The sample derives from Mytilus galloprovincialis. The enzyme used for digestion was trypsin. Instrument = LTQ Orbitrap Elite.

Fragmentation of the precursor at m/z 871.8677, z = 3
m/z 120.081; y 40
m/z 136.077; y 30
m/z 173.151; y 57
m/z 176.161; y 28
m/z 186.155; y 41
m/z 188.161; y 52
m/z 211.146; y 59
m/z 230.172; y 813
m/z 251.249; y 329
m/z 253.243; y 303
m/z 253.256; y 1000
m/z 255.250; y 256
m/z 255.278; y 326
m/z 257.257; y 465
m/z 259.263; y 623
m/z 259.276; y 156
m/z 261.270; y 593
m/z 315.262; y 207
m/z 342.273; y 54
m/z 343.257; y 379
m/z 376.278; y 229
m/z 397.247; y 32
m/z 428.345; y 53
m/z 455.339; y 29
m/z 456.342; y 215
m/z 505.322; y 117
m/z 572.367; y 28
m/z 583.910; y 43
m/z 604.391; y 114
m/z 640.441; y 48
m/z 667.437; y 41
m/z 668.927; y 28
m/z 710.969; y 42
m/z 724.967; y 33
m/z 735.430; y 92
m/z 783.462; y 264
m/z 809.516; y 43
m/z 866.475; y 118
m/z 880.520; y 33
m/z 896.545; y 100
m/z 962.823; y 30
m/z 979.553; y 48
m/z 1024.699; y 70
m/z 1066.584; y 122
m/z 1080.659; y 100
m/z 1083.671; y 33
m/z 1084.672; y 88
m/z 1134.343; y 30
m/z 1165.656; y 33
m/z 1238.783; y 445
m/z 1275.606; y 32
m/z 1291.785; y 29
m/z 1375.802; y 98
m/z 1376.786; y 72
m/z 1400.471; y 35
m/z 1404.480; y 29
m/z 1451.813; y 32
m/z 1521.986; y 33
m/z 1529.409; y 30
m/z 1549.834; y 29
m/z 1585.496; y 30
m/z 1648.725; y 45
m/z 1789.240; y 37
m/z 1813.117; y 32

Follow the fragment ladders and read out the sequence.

Neutral precursor mass: 2612.581 Da, from m/z 871.8677 at charge 3+.

The y ions, taken from the C-terminus, build up from water plus a proton (19.018):
y1 376.278: +357.260 = K(+229.16)
y2 505.322: +129.044 = E
y3 604.391: +99.069 = V
y4 735.430: +131.039 = M
y5 866.475: +131.045 = M
y6 979.553: +113.078 = L/I
y7 1066.584: +87.031 = S
y8 1165.656: +99.072 = V
y10 1375.802: +210.146 = possibly L/I + P
Between the last y ion and the whole peptide (MH+): 1237.79 = a gap (residues unknown)

b-ion ladder, read starting at the N-terminus, from a single proton (1.007):
b1 343.257: +342.250 = L/I with the terminal +229.16
b2 456.342: +113.085 = L/I
b4 667.437: +211.095 = possibly N + P
b5 1024.699: +357.262 = K(+229.16)
b7 1238.783: +214.084 = possibly D + V

Sequence with mass gaps: (tmt)-LL<211.095>K(tmt)<214.084><210.146>VSLMMVEK(tmt). Mass does not tell L from I, so L stands for either.

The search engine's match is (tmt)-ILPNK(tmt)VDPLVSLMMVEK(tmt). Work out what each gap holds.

PN weighs 211.096, for the gap of 211.095.
VD weighs 214.095, for the gap of 214.084.
PL weighs 210.137, for the gap of 210.146.
Calculated mass 2612.562 Da; observed 2612.581 Da.

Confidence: 0.99
Explained peaks:
  376.278 y1
  505.322 y2
  604.391 y3
  735.430 y4
  866.475 y5
  979.553 y6
  1066.584 y7
  1165.656 y8
  1375.802 y10
  343.257 b1
  456.342 b2
  667.437 b4
  1024.699 b5
  1238.783 b7
  724.967 b9++
  809.516 b11-NH3++
  315.262 a1
  428.345 a2
  397.247 int. PLVS
  572.367 int. K(tmt)VD
  783.462 int. PNK(tmt)VD
  880.520 int. PNK(tmt)VDP
  230.172 cleaved tag